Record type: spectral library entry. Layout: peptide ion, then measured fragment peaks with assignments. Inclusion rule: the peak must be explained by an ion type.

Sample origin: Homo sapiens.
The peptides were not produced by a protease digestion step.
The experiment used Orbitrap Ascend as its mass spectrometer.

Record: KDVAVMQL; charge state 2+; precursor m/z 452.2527
132.102 268 y1+
226.119 44 b2-H2O+
242.150 280 y2-H2O+
243.135 244 y2-NH3+
244.129 107 b2+
260.107 155 internal MQ
260.161 74 y2+
286.140 77 internal DVA
343.198 106 b3+
374.174 131 y3-NH3+
414.235 158 b4+
485.310 81 a5+
513.303 999 b5+
644.343 385 b6+
772.409 301 b7+
Confidence: 0.99

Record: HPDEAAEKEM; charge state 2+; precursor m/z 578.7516
110.071 176 H immonium
235.119 219 b2+
261.091 167 y2-H2O+
332.136 57 b3-H2O+
407.197 78 y3+
510.222 140 y9++
603.255 43 b6-H2O+
613.249 49 internal PDEAAE
621.263 64 b6+
732.296 168 b7-H2O+
750.306 275 b7+
807.354 39 y7+
860.392 104 b8-H2O+
878.403 70 b8+
922.380 65 y8+
989.432 256 b9-H2O+
1007.446 420 b9+
1019.436 215 y9+
1156.495 999 precursor+
Confidence: 0.99